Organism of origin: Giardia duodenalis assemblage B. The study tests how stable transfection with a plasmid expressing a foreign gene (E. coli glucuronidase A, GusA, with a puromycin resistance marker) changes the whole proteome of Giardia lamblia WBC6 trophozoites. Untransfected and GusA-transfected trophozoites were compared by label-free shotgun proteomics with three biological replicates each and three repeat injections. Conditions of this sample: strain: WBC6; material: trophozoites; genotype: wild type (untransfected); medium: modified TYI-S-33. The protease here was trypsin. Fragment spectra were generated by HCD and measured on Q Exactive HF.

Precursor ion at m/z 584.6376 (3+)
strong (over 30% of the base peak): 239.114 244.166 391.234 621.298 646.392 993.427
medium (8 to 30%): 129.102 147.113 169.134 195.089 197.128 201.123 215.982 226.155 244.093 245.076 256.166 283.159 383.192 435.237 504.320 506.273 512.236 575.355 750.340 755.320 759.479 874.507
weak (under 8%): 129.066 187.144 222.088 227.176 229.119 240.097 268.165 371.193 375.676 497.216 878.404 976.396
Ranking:
1. THPVADEQDIAALFPK 0.99
Calculated mass: 1750.8890 Da
Mass error: +1.1 ppm
Neutral mass: 1750.891 Da
Order taken from the database: T1-H2, P3-V4
Assigned peaks: y1 +K (147.11) | y2 +P (244.17) | y3 +F (391.23) | y4 +L (504.32) | y5 +A (575.36) | y6 +A (646.39) | y7 +I (759.48) | y8 +D (874.51) | b2 +TH (239.11) | b4 +PV (435.24) | b5 +A (506.27) | b6 +D (621.30) | b7 +E (750.34) | b7++ (375.68) | b8 +Q (878.40) | b9 +D (993.43) | b9++ (497.22) | y1-H2O (129.10) | y2-H2O (226.16) | b9-NH3 (976.40) | internal PV-CO (169.13) | internal PV (197.13) | internal DI-CO (201.12) | internal DI (229.12) | internal QD (244.09) | internal DE (245.08) | internal IAA (256.17) | internal PVA (268.17) | internal DIAA (371.19) | internal PVAD (383.19) | internal PVADE (512.24)